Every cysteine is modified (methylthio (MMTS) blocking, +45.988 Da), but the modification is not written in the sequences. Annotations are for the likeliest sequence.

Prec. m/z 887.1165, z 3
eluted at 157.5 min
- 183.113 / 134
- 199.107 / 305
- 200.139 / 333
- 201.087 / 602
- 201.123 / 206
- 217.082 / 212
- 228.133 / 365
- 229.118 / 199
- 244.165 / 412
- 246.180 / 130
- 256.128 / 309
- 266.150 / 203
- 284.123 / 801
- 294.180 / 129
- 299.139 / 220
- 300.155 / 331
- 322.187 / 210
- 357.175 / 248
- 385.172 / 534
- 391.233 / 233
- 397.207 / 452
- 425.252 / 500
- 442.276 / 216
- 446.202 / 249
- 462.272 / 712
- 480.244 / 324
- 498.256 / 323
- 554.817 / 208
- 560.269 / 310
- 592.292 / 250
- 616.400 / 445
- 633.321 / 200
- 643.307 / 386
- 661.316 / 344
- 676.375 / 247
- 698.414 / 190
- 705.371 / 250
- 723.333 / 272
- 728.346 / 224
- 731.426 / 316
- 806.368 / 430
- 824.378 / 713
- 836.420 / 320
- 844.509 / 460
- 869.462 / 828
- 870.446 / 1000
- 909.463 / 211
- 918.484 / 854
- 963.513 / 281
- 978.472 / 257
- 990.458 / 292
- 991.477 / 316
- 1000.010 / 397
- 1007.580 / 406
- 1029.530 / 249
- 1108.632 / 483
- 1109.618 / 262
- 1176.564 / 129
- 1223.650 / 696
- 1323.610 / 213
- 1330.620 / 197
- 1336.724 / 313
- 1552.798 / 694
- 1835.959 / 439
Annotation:
918.484,y16^2
284.123,internal-PGE
824.378,b7
1223.650,y10
1552.798,y13
385.172,b4
1108.632,y9
844.509,y7
397.207,internal-PGEL
616.400,y5
1835.959,y16
806.368,b7-18
1007.580,y8
1000.010,y17^2
643.307,b6-18
228.133,a3
661.316,b6
300.155,internal-GEL
480.244,b5-18
498.256,b5
731.426,y6
1336.724,y11
560.269,internal-PGELY
256.128,b3
199.107,b2
990.458,b9-18
723.333,internal-PGELYY
357.175,a4
1323.610,b12
217.082,internal-SE
554.817,y9^2
201.123,internal-LD-28
633.321,a6
229.118,internal-LD
246.180,y2
1176.564,b11-18
Candidate sequences: {"TPGELYYPSVSELDTYLDKELVK": "99%"}
Modifications: none
Chemical formula: C122H187N25O41
Error: -1.5 ppm
Cleavages seen: 15 of 22
Source protein: Serine/threonine-protein kinase AKL1 (AKL1, P38080)
Position in protein: 471-493
Organism: Saccharomyces cerevisiae
Observed mass: 2658.328 Da
Order not shown by the fragments: T1-P2, P8-V10, S11-E12, K19-L21, V22-K23

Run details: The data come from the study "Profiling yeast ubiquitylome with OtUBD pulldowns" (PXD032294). The sample was prepared from Saccharomyces cerevisiae. Sample conditions: material: whole cell lysate, affinity pulldown eluate; medium: YPD; time: mid-exponential phase. Digestion of the proteins employed trypsin. MS instrument: Q Exactive.